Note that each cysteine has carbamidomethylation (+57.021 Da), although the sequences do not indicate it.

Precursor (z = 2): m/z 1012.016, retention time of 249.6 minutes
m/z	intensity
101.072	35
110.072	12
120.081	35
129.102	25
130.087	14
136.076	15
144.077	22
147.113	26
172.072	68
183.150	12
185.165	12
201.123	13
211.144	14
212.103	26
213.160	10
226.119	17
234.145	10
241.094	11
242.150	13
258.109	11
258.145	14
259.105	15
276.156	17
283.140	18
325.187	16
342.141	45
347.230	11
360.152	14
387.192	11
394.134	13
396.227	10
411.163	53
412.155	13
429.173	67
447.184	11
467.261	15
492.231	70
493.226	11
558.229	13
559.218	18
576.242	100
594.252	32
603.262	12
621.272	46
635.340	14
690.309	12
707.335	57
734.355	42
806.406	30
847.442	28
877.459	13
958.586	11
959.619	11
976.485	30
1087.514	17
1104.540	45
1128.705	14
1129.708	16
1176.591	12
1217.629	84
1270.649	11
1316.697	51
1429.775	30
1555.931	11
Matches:
1. [Carbamyl]-QSTSFLVLQEILESEEK	very strong
PTMs: carbamylation on the N-terminus; Chemical formula: C88H143N21O33; Intensity explained: 74%; Bonds covered: 15 of 16; Species: Homo sapiens
Identified fragments:
101.072	35	Imm-Q
110.072	12	?
120.081	35	Imm-F
129.102	25	y1-H2O
130.087	14	y1-NH3
136.076	15	?
144.077	22	a1
147.113	26	y1
172.072	68	b1
183.150	12	?
185.165	12	int LV-CO
201.123	13	?
211.144	14	?
212.103	26	?
213.160	10	int LV
226.119	17	?
234.145	10	?
241.094	11	b2-H2O
242.150	13	int LQ
258.109	11	int QE
258.145	14	y2-H2O
259.105	15	b2
276.156	17	y2
283.140	18	?
325.187	16	?
342.141	45	b3-H2O
347.230	11	?
360.152	14	b3
387.192	11	y3-H2O
394.134	13	?
396.227	10	?
411.163	53	?
412.155	13	?
429.173	67	b4-H2O
447.184	11	b4
467.261	15	?
492.231	70	y4
493.226	11	?
558.229	13	?
559.218	18	?
576.242	100	b5-H2O
594.252	32	b5
603.262	12	y5-H2O
621.272	46	y5
635.340	14	?
690.309	12	b6-NH3
707.335	57	b6
734.355	42	y6
806.406	30	b7
847.442	28	y7
877.459	13	?
958.586	11	?
959.619	11	?
976.485	30	y8
1087.514	17	y9-NH3
1104.540	45	y9
1128.705	14	?
1129.708	16	?
1176.591	12	b10
1217.629	84	y10
1270.649	11	?
1316.697	51	y11
1429.775	30	y12
1555.931	11	?

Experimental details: The sample is from Homo sapiens. Experimental condition: material: cell line; strain: SNU119. Peptides were generated by digestion with trypsin. Which fragmentation method? HCD.